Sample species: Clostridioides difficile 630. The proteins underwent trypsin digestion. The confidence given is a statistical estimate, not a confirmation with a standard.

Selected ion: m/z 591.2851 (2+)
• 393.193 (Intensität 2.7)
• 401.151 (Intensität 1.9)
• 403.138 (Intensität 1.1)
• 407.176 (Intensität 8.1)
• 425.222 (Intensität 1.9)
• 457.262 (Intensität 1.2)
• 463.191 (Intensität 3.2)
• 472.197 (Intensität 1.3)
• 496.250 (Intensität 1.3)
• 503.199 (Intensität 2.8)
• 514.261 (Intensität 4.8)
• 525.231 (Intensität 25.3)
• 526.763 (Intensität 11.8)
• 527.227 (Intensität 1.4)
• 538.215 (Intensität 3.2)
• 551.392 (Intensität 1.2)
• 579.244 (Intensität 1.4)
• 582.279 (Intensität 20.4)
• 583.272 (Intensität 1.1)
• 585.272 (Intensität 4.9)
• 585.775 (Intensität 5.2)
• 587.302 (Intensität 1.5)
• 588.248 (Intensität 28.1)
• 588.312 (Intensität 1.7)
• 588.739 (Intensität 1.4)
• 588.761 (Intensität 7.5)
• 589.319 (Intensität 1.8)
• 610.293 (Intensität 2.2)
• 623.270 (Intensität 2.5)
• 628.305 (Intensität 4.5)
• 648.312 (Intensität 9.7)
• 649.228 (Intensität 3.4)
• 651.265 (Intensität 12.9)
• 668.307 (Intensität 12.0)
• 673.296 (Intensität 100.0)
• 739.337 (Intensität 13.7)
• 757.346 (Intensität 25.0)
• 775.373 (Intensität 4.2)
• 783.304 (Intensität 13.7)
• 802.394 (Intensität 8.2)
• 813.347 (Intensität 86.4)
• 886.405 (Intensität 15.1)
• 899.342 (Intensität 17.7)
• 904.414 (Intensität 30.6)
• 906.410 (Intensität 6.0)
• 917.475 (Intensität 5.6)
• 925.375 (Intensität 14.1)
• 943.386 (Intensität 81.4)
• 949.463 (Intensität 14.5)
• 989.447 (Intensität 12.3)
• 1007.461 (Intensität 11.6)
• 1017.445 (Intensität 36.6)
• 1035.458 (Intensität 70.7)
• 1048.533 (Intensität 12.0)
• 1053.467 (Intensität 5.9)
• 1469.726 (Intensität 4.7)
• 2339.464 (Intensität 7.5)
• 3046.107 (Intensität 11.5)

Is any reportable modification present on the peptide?
No.

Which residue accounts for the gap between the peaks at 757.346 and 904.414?
The peaks are 147.068 apart, matching phenylalanine (F) with residue mass 147.068.

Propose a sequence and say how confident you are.
ELRDNEFMK [very high]

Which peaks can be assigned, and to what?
[(425.222, "y3"), (496.250, "b4-H2O"), (514.261, "b4"), (526.763, "y8++"), (582.279, "parent-H2O++"), (610.293, "b5-H2O"), (628.305, "b5"), (668.307, "y5"), (739.337, "b6-H2O"), (757.346, "b6"), (886.405, "b7-H2O"), (904.414, "b7"), (1007.461, "a8"), (1017.445, "b8-H2O"), (1035.458, "b8")]

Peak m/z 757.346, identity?
Peak m/z 757.346 -> b6: the first 6 residues (ELRDNE), charge 1+.